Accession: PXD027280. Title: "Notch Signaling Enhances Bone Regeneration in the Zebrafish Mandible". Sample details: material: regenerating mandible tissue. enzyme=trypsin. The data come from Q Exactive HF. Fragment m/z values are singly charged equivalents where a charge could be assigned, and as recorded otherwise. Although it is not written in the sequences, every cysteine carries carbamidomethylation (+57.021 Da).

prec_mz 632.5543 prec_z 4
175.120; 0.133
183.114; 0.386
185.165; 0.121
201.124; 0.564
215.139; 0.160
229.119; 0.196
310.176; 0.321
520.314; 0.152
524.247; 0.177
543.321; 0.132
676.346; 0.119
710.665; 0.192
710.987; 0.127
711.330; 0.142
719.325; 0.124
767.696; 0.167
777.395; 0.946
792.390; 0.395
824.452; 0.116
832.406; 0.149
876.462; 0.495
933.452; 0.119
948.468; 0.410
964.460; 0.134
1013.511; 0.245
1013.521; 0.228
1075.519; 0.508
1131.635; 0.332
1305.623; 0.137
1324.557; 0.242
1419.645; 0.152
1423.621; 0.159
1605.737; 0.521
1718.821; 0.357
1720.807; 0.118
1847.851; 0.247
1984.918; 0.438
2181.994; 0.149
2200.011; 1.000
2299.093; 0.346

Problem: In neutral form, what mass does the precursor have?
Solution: With 1.00728 as the proton mass, (m/z − 1.00728) × 4 = 2526.188 Da.

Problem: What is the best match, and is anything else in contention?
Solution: {"EVVAGSHELGQDYEHVTMLQER": "confident"}

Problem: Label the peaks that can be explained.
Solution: 175.120 (y1), 676.346 (y5), 777.395 (y6), 876.462 (y7), 1013.521 (y8), 1305.623 (y10), 1605.737 (y13), 1718.821 (y14), 1847.851 (y15), 1984.918 (y16), 2200.011 (y19), 2299.093 (y20), 229.119 (b2), 2181.994 (y19-H2O), 310.176 (b3-H2O), 201.124 (a2)

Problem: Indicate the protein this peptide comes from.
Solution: Spectrin beta chain (sptbn1, A0AB13A3L2), residues 1638 to 1659.